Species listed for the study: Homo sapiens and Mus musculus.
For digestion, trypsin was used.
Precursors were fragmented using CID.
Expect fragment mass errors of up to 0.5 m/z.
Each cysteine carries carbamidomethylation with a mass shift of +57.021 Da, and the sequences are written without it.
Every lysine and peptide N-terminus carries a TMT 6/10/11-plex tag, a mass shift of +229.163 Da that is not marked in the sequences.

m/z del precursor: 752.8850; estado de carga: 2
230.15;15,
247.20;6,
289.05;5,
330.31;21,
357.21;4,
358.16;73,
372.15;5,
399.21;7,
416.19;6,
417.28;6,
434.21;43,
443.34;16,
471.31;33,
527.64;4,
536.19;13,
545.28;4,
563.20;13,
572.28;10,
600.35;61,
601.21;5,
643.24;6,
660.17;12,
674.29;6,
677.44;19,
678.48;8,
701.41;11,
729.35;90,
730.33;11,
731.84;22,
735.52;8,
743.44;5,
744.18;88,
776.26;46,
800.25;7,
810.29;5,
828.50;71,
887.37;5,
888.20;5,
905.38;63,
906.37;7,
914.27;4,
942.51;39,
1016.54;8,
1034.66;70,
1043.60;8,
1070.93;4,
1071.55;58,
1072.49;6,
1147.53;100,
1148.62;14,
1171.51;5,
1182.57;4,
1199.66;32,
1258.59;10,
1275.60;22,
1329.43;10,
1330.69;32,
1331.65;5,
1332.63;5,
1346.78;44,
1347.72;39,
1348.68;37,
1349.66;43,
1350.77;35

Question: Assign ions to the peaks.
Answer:
434.21 y3
563.20 y4
677.44 y5
776.26 y6
905.38 y7
1147.53 y9
358.16 b1
471.31 b2
600.35 b3
729.35 b4
828.50 b5
942.51 b6
1071.55 b7
1199.66 b8
1330.69 b9
289.05 y2-NH3
416.19 y3-H2O
545.28 y4-H2O
887.37 y7-H2O
1016.54 y8-H2O
1182.57 b8-NH3
443.34 a2
572.28 a3
701.41 a4
1043.60 a7
330.31 a1 or y5-H2O++
744.18 precursor-H2O++
601.21 b3 13C
678.48 y5 13C
730.33 b4 13C
906.37 y7 13C
1072.49 b7 13C
1148.62 y9 13C
1331.65 b9 13C

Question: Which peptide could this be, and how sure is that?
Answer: QIEEVNEQMR
Estimated confidence: 99%

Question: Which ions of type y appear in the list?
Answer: y3, y4, y5, y6, y7 and y9.

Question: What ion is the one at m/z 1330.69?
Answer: The ion b9 gives the peak at m/z 1330.69; it corresponds to the first 9 residues (QIEEVNEQM), charge 1+.

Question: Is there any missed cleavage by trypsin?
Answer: It has none.